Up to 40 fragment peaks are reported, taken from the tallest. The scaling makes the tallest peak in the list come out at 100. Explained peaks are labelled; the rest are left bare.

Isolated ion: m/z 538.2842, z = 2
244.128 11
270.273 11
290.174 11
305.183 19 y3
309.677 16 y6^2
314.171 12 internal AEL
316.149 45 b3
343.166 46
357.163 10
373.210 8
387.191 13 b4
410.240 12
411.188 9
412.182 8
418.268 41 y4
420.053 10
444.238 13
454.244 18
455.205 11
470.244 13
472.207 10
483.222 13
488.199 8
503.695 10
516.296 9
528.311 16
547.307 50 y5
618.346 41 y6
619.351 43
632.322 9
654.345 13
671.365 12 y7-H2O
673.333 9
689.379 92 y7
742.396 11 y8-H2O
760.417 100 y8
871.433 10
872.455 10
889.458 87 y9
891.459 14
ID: SVEAAAELSAK (confident)
Chemical formula: C45H78N12O18
Share of listed intensity explained: 60%
Neutral mass: 1074.554 Da

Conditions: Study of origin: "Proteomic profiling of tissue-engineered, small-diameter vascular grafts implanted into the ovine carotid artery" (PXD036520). The sample was prepared from Ovis aries. Enzyme: trypsin. These spectra were measured on timsTOF Pro.